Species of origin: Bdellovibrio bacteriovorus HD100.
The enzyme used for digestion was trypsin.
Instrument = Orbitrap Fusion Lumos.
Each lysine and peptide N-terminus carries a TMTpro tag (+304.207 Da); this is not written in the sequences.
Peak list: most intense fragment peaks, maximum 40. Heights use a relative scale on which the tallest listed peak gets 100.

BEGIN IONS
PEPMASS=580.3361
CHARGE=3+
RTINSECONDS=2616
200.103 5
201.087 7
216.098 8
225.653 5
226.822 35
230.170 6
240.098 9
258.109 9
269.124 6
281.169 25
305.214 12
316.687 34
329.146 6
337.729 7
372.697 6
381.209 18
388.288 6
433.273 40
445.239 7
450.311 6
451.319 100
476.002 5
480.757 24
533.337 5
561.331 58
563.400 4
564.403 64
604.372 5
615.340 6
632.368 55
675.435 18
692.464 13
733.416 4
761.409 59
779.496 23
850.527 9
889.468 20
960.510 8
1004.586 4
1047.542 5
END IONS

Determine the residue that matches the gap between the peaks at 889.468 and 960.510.
Gap: 71.042 | Match: alanine (A) | Residue mass: 71.037

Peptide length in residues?
Number of residues: 10.

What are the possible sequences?
QQAEQASQLK
Assignment confidence: 0.99

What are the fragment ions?
451.319 = y1, 564.403 = y2, 692.464 = y3, 779.496 = y4, 850.527 = y5, 433.273 = b1, 561.331 = b2, 632.368 = b3, 761.409 = b4, 889.468 = b5, 960.510 = b6, 1047.542 = b7, 675.435 = y3-NH3, 615.340 = b3-NH3, 533.337 = a2, 604.372 = a3, 733.416 = a4, 200.103 = int. QA, 201.087 = int. AE, 216.098 = int. SQ, 240.098 = int. EQ-H2O, 258.109 = int. EQ, 329.146 = int. QAE, 305.214 = tag ion